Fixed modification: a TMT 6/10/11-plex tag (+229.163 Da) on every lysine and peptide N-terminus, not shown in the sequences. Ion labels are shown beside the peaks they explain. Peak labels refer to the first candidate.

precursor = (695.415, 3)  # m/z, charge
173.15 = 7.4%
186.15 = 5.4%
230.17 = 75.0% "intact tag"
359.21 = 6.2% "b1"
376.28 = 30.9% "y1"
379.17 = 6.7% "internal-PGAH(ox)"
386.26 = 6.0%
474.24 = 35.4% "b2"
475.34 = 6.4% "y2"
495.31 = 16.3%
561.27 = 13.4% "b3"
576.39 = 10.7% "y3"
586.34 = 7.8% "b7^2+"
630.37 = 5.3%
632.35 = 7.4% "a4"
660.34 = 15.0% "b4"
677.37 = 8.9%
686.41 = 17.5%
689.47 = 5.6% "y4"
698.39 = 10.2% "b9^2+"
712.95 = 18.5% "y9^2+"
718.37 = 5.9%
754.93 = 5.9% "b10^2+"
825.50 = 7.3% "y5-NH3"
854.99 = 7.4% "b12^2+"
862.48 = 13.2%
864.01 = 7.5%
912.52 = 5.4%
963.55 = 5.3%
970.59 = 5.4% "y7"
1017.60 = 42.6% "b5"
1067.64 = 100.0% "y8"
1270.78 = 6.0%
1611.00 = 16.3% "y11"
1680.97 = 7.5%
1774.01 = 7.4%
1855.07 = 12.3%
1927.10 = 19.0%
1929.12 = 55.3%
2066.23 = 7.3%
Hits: {"EDSVKPGAH(ox)LTVK": "likely"}

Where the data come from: The sample is from Canis lupus familiaris. Experimental condition: strain: MDCK-II. Proteolytic enzyme: trypsin. MS instrument: Orbitrap Fusion Lumos.